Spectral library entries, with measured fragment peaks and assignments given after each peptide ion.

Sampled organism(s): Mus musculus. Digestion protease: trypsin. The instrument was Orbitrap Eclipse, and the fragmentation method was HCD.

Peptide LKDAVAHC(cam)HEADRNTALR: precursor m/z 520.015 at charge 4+
110.071,12 H immonium
129.102,100
136.075,5
141.101,5
143.118,4
147.113,4
158.092,5 y1-NH3
159.076,8 internal DA-CO
175.119,25 y1
178.054,4
187.071,14 internal DA
209.103,4 internal AH
210.025,10
225.161,4 b2-NH3
242.187,6 b2
244.129,4 internal KD
286.140,11 internal DAV
357.216,4 b3
365.721,9 y6 2+
370.689,31
428.214,4
448.215,8 y11 3+
458.750,8 y8 2+
485.214,5
487.487,10
487.737,9
491.743,6 y17 4+
491.995,11 y17 4+ iso1
492.245,12 y17 4+ iso2
493.902,23 y12 3+
494.235,29 y12 3+ iso1
497.792,7
502.237,14
503.222,18
514.263,4 y9-H2O 2+
517.580,31 y13 3+
523.276,9 y9 2+
550.604,11 y14 3+
550.936,20 y14 3+ iso1
574.284,27 y15 3+
583.293,4 y10-NH3 2+
591.804,24 y10 2+
606.620,5
606.953,11
612.625,89 y16 3+
643.318,4
649.317,6
655.322,24 y17 3+
663.307,11 y11-NH3 2+
671.819,51 y11 2+
677.858,5
678.357,6
731.836,5 y12-NH3 2+
732.341,5 y12-NH3 2+ iso1
740.352,53 y12 2+
767.352,7 y13-NH3 2+
767.865,6
775.867,59 y13 2+
825.399,11 y14 2+
825.902,17 y14 2+ iso1
850.416,4
860.915,7 y15 2+
861.434,5
918.432,9 y16 2+
Reliability: 0.99

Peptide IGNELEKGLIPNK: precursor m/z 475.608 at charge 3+
102.055,7 E immonium
110.071,18
120.080,38
129.102,54 y1-H2O
130.086,12 y1-NH3
136.075,15
143.117,13 a2
147.112,18 y1
171.112,14 b2
172.072,10 internal GN
173.128,44
175.118,14
181.660,7
197.128,6
201.123,11
204.134,6
207.112,9
212.102,19 internal PN
215.138,7
216.098,6 internal NE-CO
226.155,5
240.135,5
244.092,6 internal NE
244.128,6 y2-NH3
244.165,8
261.155,16 y2
276.156,7
284.089,5
288.202,9
301.114,22 internal GNE
323.171,10
340.197,7 y3-H2O
341.182,15 y3-NH3
358.209,100 y3
368.199,5
397.171,5 b4-NH3
402.245,17
412.292,9 internal KGLI
414.199,9 b4
415.253,9
459.253,8
471.293,9 y4
506.311,5 y9 2+
541.331,8
570.832,5 y10 2+
572.351,8
579.297,6
589.296,7
627.857,8 y11 2+
641.397,15 y6
647.854,10 y12-NH3 2+
654.419,7
656.367,57 y12 2+
700.408,5
750.380,7
769.492,10 y7
784.442,6
802.483,7
814.918,5
841.442,19 b8
898.531,11 y8
926.528,5 a9
937.494,6 b9-NH3
954.523,24 b9
Reliability: 0.99